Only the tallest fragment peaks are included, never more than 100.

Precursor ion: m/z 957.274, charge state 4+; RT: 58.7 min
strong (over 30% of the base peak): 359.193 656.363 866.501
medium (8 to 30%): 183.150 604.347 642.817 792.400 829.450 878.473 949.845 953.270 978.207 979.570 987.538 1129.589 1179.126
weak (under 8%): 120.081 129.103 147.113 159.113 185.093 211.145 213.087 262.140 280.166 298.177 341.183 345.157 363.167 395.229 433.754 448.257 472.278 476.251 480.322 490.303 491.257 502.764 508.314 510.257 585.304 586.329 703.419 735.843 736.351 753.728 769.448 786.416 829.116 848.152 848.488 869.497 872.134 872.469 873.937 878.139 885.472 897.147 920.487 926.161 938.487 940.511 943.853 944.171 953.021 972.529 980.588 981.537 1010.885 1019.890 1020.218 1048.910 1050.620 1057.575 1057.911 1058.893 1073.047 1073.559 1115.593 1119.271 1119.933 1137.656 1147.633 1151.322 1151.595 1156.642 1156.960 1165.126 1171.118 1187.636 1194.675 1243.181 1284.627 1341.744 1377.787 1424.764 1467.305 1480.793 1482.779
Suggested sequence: SVNHRYKHFDWLYERLLVKFGSAIPIPSLPDK, high, 99%
Modifications: none | Cleavages seen: 20 of 31 | Source protein: Sorting nexin-9 (SNX9, Q9Y5X1) | Protein positions: 282-313 | Organism: Homo sapiens | Order not fixed by the main ion series: S1-K7, H8-F9, W11-L12, E14-L16, P27-S28
Marked peaks: 120.081: imm F; 129.103: y1-H2O; 147.113: y1; 159.113: a2; 183.150: internal-IP-CO; 185.093: internal-PS; 211.145: internal-IP; 213.087: internal-PD; 262.140: y2; 280.166: internal-IPS-H2O; 298.177: internal-IPS; 341.183: y3-H2O; 359.193: y3; 363.167: internal-FGSA; 395.229: internal-PIPS; 433.754: y8^2; 472.278: y4; 502.764: b8-H2O^2; 508.314: internal-PIPSL; 510.257: internal-PSLPD; 585.304: b9^2; 642.817: b10^2; 656.363: y6; 769.448: y7; 786.416: b18^3; 792.400: b12^2; 829.116: b19^3; 829.450: b19^3 13C; 848.152: y22^3; 848.488: y8-H2O; 866.501: y8; 873.937: b13^2; 878.139: b20^3; 878.473: b20^3 13C; 885.472: b7; 897.147: b21^3; 926.161: b22^3; 949.845: b23^3; 953.021: parent-NH3^4; 953.270: parent-NH3^4 13C; 987.538: b24^3; 1019.890: b25^3; 1020.218: b25^3 13C; 1050.620: y10; 1057.575: b26^3; 1057.911: b26^3 13C; 1073.047: b16^2; 1129.589: b17^2; 1137.656: y11; 1151.595: b9-H2O; 1156.642: b29^3; 1179.126: b18^2; 1194.675: y12; 1243.181: b19^2; 1284.627: b10; 1341.744: y13; 1480.793: b24^2

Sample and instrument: This sample is of Homo sapiens origin. Digest: trypsin. Fragmentation = HCD.